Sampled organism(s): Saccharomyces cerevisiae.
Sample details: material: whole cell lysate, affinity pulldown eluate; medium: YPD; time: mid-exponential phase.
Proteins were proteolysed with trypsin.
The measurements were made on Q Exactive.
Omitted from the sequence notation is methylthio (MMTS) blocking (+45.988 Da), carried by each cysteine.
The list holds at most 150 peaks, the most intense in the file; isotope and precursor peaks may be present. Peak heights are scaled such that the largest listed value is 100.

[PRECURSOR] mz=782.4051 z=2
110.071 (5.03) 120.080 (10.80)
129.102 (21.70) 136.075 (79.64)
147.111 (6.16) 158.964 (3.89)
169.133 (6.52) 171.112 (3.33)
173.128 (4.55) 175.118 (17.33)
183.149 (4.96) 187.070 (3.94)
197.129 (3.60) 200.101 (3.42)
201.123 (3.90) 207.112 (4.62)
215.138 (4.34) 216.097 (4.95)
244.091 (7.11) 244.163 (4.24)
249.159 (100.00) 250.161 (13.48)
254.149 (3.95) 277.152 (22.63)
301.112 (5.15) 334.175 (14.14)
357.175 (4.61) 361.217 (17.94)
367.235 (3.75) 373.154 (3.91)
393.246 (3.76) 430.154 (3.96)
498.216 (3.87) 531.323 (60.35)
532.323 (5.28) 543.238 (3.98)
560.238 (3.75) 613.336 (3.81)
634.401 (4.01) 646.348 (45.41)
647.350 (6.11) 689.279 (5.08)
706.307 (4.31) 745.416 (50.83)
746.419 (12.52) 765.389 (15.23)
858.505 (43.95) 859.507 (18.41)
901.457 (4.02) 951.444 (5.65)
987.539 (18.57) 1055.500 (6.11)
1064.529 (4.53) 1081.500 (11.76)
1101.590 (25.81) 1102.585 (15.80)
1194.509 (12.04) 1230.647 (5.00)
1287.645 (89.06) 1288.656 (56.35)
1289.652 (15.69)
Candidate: YIGENELVDGISVR, 99%
Modifications: none | Calculated monoisotopic mass: 1562.7940 Da | Share of listed intensity explained: 82% | Protein: MICOS subunit MIC26 (MIC26, P50087) | Residues: 51-64 | Protein's organism: Saccharomyces cerevisiae | Observed mass: 1562.796 Da | Order taken from the database: Y1-I2, G10-I11, S12-V13
Marked peaks: a2 = 249.16; y12 = 1287.65; imm Y = 136.08; y5 = 531.32; y12+i = 1288.66; y7 = 745.42; y6 = 646.35; y8 = 858.51; y10 = 1101.59; b2 = 277.15; y9 = 987.54; y8+i = 859.51; y3 = 361.22; y1 = 175.12; y10+i = 1102.59; y12+2i = 1289.65; b3 = 334.18; a2+i = 250.16; y7+i = 746.42; internal-EN = 244.09; y6+i = 647.35; y5+i = 532.32; internal-GEN = 301.11; b6-17 = 689.28; internal-EN-28 = 216.10; internal-NEL = 357.18; internal-IS-28 = 173.13; b6 = 706.31; internal-GENE = 430.15; internal-GE = 187.07; internal-IS = 201.12; b5-17 = 560.24; internal-IG = 171.11